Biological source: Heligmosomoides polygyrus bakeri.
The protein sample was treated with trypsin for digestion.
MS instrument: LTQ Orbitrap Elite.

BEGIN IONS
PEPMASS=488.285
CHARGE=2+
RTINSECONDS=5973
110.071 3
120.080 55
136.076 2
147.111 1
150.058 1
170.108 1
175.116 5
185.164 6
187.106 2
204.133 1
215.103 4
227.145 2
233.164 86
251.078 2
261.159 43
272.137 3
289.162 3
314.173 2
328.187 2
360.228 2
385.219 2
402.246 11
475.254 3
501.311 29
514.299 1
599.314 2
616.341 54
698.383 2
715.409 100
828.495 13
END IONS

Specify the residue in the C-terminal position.
Arginine [R].

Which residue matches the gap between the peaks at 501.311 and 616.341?
A residue mass of 115.027, that of aspartate (D), matches the observed gap of 115.030.

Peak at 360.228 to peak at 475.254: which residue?
gap=115.026; residue=aspartate (D); residue mass=115.027

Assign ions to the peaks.
289.162 -> y2 +NR | 402.246 -> y3 +L | 501.311 -> y4 +V | 616.341 -> y5 +D | 715.409 -> y6 +V | 828.495 -> y7 +L | 261.159 -> b2 +FL | 360.228 -> b3 +V | 475.254 -> b4 +D | 272.137 -> y2-NH3 | 385.219 -> y3-NH3 | 599.314 -> y5-NH3 | 698.383 -> y6-NH3 | 233.164 -> a2 | 187.106 -> VD-CO internal | 215.103 -> VD internal | 314.173 -> VDV internal | 328.187 -> LVD internal | 120.080 -> imm(F)

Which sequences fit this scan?
- FLVDVLNR, probability 0.99

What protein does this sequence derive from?
serine--tRNA ligase (HPBE_LOCUS14999, A0A183G1D6), residues 36 to 43.

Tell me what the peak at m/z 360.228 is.
Ion: b3. m/z: 360.228. Corresponds to the first 3 residues (FLV), charge 1+.